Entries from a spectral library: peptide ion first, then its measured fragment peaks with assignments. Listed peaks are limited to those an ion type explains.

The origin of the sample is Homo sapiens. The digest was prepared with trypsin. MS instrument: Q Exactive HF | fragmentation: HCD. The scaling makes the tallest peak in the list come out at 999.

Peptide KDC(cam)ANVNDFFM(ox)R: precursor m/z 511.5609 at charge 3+
112.087 66 imm(R-NH3)
120.081 999 imm(F)
158.092 87 y1-NH3
175.119 359 y1
226.119 77 b2-H2O
258.156 96 y2-CH4SO
322.153 109 y2
404.159 95 b3
405.224 298 y3-CH4SO
469.222 221 y3
475.196 83 b4
552.294 199 y4-CH4SO
572.213 223 b5-NH3
589.229 130 b5
616.288 81 y4
667.322 158 y5-CH4SO
688.317 78 b6
781.356 109 y6-CH4SO
ID confidence: 0.99